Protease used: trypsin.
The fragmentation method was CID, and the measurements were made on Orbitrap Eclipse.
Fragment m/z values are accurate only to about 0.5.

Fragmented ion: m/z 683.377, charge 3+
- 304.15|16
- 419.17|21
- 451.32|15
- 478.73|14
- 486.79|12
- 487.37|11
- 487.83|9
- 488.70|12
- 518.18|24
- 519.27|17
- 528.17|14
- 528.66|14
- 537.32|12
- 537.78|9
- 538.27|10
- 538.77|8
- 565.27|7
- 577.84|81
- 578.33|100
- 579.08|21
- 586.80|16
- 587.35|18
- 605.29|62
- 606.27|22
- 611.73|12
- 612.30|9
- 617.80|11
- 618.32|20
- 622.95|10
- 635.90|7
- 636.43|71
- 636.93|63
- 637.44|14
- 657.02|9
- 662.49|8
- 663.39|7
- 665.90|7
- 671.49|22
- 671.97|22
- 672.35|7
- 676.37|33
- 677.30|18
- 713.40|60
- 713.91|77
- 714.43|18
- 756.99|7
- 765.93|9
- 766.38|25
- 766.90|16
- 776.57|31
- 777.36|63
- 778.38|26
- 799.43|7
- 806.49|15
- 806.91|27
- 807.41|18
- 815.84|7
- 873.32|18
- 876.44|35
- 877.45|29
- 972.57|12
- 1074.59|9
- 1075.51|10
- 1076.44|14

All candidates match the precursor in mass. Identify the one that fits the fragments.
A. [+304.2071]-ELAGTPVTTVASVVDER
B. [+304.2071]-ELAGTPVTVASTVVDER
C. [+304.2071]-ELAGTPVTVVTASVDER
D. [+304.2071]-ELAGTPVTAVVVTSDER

C

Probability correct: 99%
Fragment ions: 304.15 y2 | 419.17 y3 | 518.18 y4 | 537.32 b8++ | 577.84 b9-H2O++ | 586.80 b9++ | 605.29 y5 | 606.27 y5 13C | 618.32 b3 | 636.43 b10++ | 636.93 y12++ | 676.37 y6 | 677.30 y6 13C | 713.40 b12-H2O++ | 756.99 b13-H2O++ | 765.93 b13++ | 776.57 b5 | 777.36 y7 | 778.38 y7 13C | 806.49 b14-H2O++ | 815.84 b14++ | 876.44 y8 | 972.57 b7